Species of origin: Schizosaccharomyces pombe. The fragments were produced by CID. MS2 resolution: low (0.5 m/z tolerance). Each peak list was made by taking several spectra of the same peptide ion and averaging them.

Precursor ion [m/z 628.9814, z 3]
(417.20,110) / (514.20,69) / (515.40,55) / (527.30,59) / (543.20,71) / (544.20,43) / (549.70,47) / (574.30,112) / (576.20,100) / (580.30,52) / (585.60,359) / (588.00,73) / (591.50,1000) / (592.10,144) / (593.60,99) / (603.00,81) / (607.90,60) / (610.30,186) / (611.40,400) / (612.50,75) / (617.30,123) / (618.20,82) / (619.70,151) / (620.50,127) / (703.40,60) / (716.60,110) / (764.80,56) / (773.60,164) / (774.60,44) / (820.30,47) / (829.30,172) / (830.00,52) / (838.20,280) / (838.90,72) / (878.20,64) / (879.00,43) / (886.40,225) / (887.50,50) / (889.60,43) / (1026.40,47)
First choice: LPENGVQSGNGEDAELKK
Confidence: 99%
Other contenders: none in contention
PTMs: none; Formula: C78H129N23O31; Calculated monoisotopic mass: 1883.9225 Da; Source protein: SWI/SNF and RSC complexes subunit ssr3 (ssr3, Q9P7S3); Location: 7-24; Order not shown by the fragments: G5-V6, S8-N10, D13-K18
Explained peaks:
(417.20,110) "?" / (514.20,69) "?" / (515.40,55) "?" / (527.30,59) "b11^2" / (543.20,71) "?" / (544.20,43) "?" / (549.70,47) "?" / (574.30,112) "y11^2" / (576.20,100) "?" / (580.30,52) "?" / (585.60,359) "?" / (588.00,73) "?" / (591.50,1000) "?" / (592.10,144) "b12^2" / (593.60,99) "?" / (603.00,81) "?" / (607.90,60) "?" / (610.30,186) "b6" / (611.40,400) "?" / (612.50,75) "?" / (617.30,123) "?" / (618.20,82) "?" / (619.70,151) "?" / (620.50,127) "?" / (703.40,60) "y6" / (716.60,110) "y14^2" / (764.80,56) "?" / (773.60,164) "y15^2" / (774.60,44) "?" / (820.30,47) "?" / (829.30,172) "?" / (830.00,52) "?" / (838.20,280) "y16^2" / (838.90,72) "?" / (878.20,64) "?" / (879.00,43) "?" / (886.40,225) "y17^2" / (887.50,50) "?" / (889.60,43) "y8" / (1026.40,47) "?"